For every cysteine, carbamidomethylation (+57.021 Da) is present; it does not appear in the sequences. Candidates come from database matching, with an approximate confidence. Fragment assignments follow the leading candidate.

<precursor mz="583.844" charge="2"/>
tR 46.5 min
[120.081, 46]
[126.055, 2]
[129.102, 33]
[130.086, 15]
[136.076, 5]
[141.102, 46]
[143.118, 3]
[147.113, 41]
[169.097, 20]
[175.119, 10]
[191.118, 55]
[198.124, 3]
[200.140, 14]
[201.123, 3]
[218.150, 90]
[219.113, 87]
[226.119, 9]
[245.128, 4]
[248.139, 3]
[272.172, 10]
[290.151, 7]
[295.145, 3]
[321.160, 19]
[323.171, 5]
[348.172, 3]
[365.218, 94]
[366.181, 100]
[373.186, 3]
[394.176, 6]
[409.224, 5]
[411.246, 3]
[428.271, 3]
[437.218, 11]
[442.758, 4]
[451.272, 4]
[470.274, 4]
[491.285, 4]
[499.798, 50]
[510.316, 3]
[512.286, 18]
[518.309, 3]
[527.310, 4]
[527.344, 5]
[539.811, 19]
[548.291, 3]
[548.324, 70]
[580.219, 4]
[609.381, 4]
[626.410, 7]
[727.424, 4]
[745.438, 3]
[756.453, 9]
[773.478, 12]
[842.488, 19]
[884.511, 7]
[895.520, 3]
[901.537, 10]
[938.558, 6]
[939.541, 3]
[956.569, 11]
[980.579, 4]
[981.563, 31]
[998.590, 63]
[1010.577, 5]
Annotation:
175.119	y1 +R
272.172	y2 +P
428.271	y3 +R
527.344	y4 +V
626.410	y5 +V
773.478	y6 +F
901.537	y7 +Q
451.272	y7^2
998.590	y8 +P
499.798	y8^2
548.324	y9^2 +P
169.097	b2 +AP
895.520	b8
411.246	y3-NH3
510.316	y4-NH3
609.381	y5-NH3
756.453	y6-NH3
884.511	y7-NH3
442.758	y7-NH3^2
981.563	y8-NH3
491.285	y8-NH3^2
539.811	y9-NH3^2
248.139	b3-H2O
141.102	a2
323.171	PPQ internal
373.186	PQF internal
727.424	PQFVVR internal
120.081	imm. F
Peptide: APPQFVVRPR (confidence 99%)
PTMs: none; Theoretical neutral mass: 1165.6720 Da; Taxon: Homo sapiens; Precursor neutral mass: 1165.673 Da

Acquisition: The sample is from Homo sapiens. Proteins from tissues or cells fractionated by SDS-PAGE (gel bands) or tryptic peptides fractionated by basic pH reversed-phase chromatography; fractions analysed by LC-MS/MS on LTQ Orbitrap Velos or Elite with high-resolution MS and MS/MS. Experimental condition: clinical group: histologically normal; time: fetal; material: brain; extract: basic reversed-phase peptide fractionation; method: basic reversed-phase fractionation, LTQ Orbitrap Elite; fraction: 24. The protease used was trypsin. Fragmentation method: HCD.